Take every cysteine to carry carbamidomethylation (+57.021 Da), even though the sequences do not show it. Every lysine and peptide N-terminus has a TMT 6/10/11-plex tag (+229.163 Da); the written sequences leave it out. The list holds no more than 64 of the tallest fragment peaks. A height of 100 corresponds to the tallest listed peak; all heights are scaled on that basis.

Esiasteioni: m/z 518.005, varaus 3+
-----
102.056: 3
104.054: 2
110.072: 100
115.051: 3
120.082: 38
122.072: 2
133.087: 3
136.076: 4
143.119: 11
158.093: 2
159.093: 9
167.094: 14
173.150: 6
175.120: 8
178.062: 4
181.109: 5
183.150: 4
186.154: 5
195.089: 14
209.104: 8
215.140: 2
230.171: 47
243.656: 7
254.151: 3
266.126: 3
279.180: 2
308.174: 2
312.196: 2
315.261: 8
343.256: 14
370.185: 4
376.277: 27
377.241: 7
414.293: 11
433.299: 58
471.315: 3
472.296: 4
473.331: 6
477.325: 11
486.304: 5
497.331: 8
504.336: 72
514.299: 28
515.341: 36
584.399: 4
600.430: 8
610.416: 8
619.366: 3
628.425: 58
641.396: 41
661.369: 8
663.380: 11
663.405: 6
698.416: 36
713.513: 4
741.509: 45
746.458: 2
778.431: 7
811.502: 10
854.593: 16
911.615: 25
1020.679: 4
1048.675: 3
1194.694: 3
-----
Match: LATLLLGHAGK, probability 0.99
Modifications: only the fixed ones
Formula: C66[13C]8H128N16[15N]2O17
Calculated mass: 1550.9914 Da
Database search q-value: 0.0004
Protein: Exopolyphosphatase (ppx, Q0K8Z6)
Protein positions: 412-422
Protein's organism: Cupriavidus necator
Residues the ladder does not order: none
Ions assigned: 110.072 imm(H) | 504.336 y3 | 628.425 b4 | 433.299 y2 | 230.171 cleaved tag | 741.509 b5 | 641.396 y4 | 515.341 b3 | 698.416 y5 | 376.277 y1 | 911.615 b7 | 854.593 b6 | 167.094 internal GH-CO | 195.089 internal GH | 343.256 b1 | 414.293 b2 | 811.502 y6 | 610.416 b4-H2O | 600.430 a4 | 315.261 a1 | 497.331 b3-H2O | 209.104 internal HA | 181.109 internal HA-CO | 1020.679 a8 | 713.513 a5 | 266.126 internal GHA | 1048.675 b8 | 308.174 internal LGH | 215.140 internal TL

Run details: Species sampled: Cupriavidus necator H16. Cells lysed in urea or heated over a 30–100 °C gradient then lysed; tryptic digestion, TMT-10plex labelling for thermal profiling; nano-LC C18, 300 min gradient; Q Exactive positive mode, top-12 DDA HCD; MaxQuant search. Recorded for this sample: strain: H16; material: cells. The enzyme used for digestion was trypsin. The mass spectrometer was Q Exactive. Charge deconvolution was applied to those fragments whose charge was readable.